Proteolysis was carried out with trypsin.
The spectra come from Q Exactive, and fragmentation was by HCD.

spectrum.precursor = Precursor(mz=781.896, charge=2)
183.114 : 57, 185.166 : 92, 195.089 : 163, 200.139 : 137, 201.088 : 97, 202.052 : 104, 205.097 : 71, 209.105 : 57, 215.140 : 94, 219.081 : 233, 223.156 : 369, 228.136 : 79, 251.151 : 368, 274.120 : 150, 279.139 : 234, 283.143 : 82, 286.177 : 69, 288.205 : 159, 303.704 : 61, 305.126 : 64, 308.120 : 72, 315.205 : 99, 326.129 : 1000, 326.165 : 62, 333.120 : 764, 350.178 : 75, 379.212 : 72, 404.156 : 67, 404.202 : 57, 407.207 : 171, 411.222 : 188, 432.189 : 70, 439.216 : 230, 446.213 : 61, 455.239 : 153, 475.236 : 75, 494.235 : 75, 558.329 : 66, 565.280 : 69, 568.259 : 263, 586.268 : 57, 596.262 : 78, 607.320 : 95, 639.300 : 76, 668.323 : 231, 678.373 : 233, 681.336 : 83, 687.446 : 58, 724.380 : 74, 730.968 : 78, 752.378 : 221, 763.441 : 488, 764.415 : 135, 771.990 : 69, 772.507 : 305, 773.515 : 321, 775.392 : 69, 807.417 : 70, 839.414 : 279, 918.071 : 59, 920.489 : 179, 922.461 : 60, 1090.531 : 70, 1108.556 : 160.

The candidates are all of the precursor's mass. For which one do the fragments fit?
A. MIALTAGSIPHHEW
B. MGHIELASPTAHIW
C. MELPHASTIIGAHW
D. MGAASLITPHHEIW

B = MGHIELASPTAHIW. For the b and y ions, the match counts are 1 for A, 10 for B, 1 for C and 1 for D.

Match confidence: 0.99
What each peak is:
y1+: 205.10
y3+: 455.24
y6+: 724.38
b3+: 326.13
b4+: 439.22
b5+: 568.26
b6+: 681.34
b7+: 752.38
b8+: 839.41
b11+: 1108.56
b3-H2O+: 308.12
b11-H2O+: 1090.53
int(PTAH): 407.21